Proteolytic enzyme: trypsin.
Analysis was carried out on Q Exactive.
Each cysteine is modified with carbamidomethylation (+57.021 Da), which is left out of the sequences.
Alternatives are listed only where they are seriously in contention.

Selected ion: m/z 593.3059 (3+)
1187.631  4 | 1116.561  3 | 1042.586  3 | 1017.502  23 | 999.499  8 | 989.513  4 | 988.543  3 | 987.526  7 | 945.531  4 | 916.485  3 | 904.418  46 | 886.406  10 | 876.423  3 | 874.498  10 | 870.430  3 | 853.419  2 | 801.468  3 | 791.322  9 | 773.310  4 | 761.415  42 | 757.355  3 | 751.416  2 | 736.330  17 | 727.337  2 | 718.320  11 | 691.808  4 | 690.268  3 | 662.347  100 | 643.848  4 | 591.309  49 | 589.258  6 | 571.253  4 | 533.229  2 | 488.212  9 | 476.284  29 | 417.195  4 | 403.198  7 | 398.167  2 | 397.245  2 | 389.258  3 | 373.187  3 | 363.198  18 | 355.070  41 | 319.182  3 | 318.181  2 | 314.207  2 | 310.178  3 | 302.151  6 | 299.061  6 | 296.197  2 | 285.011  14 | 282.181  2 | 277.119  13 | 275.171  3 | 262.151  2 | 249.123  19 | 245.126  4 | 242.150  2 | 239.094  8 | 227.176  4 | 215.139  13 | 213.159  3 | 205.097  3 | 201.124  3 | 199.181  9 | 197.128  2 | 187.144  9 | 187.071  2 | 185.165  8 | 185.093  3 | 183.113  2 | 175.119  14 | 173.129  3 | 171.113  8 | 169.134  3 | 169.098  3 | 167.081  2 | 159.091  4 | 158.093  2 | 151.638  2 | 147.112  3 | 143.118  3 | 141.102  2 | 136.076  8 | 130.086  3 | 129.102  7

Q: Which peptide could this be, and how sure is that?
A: FPGFADTPALVADLTSR
Assignment confidence: 99%
Other candidates: none

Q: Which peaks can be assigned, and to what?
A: int. PA-CO (141.102), int. VA-CO (143.118), y1-NH3 (158.093), int. PA (169.098), int. VA (171.113), y1 (175.119), int. LV-CO (185.165), int. AD (187.071), int. LT-CO (187.144), int. LT-H2O (197.128), int. GF (205.097), int. LV (213.159), int. LT (215.139), b2 (245.126), y2 (262.151), int. PAL (282.181), b3 (302.151), y3 (363.198), int. PGFA (373.187), int. DLTS (417.195), y4 (476.284), int. PGFAD (488.212), int. PGFADT (589.258), y5 (591.309), y6 (662.347), b7-H2O (718.320), b7 (736.330), y7 (761.415), y8 (874.498), a9 (876.423), b9-H2O (886.406), b9 (904.418), y9 (945.531), a10 (989.513), b10-H2O (999.499), b10 (1017.502), y10 (1042.586), b11 (1116.561)

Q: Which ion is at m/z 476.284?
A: The peak at m/z 476.284 belongs to y4, i.e. the last 4 residues (LTSR), charge 1+.

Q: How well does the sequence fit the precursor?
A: From the calculated m/z, 593.3088, an error of -4.9 ppm follows.

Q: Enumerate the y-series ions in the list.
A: y1, y2, y3, y4, y5, y6, y7, y8, y9 and y10.

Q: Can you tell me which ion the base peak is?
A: Ion: y6. m/z: 662.347. Corresponds to the last 6 residues (ADLTSR), charge 1+.